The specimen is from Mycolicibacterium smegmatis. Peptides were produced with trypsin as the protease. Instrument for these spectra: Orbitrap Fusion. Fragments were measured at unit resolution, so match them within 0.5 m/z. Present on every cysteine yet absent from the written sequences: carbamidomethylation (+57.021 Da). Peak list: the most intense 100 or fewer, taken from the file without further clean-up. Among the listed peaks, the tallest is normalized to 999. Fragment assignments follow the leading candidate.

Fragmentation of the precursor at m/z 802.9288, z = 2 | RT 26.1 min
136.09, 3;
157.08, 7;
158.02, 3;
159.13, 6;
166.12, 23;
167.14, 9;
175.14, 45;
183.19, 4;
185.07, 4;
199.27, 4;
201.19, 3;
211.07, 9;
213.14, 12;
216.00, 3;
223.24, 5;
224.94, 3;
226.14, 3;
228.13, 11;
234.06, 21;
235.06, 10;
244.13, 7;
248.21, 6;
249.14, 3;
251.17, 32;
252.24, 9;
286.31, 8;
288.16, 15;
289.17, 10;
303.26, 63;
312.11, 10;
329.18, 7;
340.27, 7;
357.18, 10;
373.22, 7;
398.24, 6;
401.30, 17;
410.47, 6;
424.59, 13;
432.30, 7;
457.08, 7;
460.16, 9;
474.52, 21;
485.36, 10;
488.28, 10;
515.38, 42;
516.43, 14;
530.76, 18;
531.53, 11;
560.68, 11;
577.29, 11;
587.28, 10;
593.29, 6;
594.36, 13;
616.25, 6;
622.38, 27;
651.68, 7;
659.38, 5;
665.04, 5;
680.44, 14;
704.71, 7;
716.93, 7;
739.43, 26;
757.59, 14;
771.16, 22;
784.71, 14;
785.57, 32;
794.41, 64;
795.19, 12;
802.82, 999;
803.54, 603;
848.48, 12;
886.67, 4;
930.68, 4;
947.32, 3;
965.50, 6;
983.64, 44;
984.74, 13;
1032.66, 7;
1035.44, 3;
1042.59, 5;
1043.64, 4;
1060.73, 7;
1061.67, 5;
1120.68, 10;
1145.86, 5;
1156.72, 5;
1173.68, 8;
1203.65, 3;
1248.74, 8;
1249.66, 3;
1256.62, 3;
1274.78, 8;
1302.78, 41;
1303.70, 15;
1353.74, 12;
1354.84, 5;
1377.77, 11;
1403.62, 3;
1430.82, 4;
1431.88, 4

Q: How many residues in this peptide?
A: 13 residues long.

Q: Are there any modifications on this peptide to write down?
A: None to report.

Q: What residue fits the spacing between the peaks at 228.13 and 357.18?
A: Delta = 129.05; match: glutamate (E) (residue mass 129.04).

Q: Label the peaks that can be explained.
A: 175.14 y1 +R | 303.26 y2 +Q | 432.30 y3 +E | 757.59 y6 +VLI | 886.67 y7 +E | 983.64 y8 +P | 1120.68 y9 +H | 1248.74 y10 +Q | 1377.77 y11 +E | 228.13 b2 +AR | 357.18 b3 +E | 485.36 b4 +Q | 622.38 b5 +H | 848.48 b7 +PE | 474.52 b8++ +V | 1060.73 b9 +L | 1173.68 b10 +I | 1302.78 b11 +E | 1430.82 b12 +Q | 340.27 b3-NH3 | 1042.59 b9-H2O | 1156.72 b10-NH3 | 329.18 a3 | 594.36 a5 | 1032.66 a9 | 1274.78 a11 | 794.41 prec-H2O++ | 984.74 y8 isotope | 1061.67 b9 isotope | 1249.66 y10 isotope | 1303.70 b11 isotope | 1431.88 b12 isotope

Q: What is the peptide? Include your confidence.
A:
- AREQHPEVLIEQR: 0.99

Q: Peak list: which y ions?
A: y1, y2, y3, y6, y7, y8, y9, y10 and y11.

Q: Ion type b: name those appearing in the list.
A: b2, b3, b4, b5, b7, b8, b9, b10, b11 and b12.

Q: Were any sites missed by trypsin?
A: Yes, 1: after R2.

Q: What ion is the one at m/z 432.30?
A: The peak at m/z 432.30 is the ion y3, which here means the last 3 residues (EQR), charge 1+.